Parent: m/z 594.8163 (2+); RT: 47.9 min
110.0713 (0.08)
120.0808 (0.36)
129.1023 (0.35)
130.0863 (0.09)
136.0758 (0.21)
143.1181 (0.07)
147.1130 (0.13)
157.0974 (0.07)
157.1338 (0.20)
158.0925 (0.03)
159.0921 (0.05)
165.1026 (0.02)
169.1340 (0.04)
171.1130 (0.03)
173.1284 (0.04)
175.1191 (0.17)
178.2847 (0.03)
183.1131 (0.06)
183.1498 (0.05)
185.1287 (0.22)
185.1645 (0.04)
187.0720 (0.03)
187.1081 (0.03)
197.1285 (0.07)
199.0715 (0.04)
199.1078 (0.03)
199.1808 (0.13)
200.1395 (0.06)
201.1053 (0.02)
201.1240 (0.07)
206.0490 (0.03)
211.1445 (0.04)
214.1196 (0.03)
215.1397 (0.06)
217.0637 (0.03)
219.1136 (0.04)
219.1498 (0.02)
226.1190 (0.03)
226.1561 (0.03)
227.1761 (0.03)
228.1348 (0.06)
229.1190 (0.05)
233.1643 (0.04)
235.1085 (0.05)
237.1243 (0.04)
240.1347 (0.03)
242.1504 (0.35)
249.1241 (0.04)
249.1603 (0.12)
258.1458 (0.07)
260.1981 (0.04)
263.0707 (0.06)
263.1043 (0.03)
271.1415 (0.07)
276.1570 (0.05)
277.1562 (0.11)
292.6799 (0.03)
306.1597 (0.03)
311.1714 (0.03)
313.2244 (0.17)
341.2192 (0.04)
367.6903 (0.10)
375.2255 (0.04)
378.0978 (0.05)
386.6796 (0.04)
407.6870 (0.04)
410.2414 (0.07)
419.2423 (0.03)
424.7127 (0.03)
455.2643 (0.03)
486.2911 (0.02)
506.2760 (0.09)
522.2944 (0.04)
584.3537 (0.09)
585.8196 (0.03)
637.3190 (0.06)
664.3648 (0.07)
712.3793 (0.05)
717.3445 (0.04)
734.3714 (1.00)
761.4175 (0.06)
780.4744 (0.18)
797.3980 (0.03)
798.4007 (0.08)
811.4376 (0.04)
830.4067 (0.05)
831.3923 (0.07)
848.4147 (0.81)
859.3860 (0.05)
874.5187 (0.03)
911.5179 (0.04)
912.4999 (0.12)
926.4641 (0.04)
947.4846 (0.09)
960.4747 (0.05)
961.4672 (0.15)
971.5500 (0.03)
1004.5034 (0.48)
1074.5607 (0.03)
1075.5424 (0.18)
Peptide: LAGVNPMSLMR
Reliability: firm, 99%
Monoisotopic mass: 1187.6155 Da
Error: +2.2 ppm
Bonds covered: 10 of 10
Observed mass: 1187.618 Da
Residues the ladder does not order: none
Interpreted peaks:
mz,ion
129.1023,internal GV-CO
157.0974,internal GV
157.1338,a2
158.0925,y1-NH3
173.1284,internal SL-CO
175.1191,y1
183.1131,internal SL-H2O
185.1287,b2
201.1240,internal SL
214.1196,internal VN
228.1348,internal AGV
242.1504,b3
271.1415,internal GVN
306.1597,y2
311.1714,internal VNP
313.2244,a4
341.2192,b4
367.6903,y6 2+
419.2423,y3
424.7127,y7 2+
455.2643,b5
506.2760,y4
637.3190,y5
717.3445,y6-NH3
734.3714,y6
830.4067,y7-H2O
831.3923,y7-NH3
848.4147,y7
947.4846,y8
1004.5034,y9
1075.5424,y10

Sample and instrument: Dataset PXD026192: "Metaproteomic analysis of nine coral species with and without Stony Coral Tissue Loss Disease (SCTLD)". Conditions of this sample: organism: Pseudodiploria strigosa; material: coral nubbin (tissue with skeleton). Protein digestion was performed with trypsin. Data were collected on Orbitrap Fusion Lumos.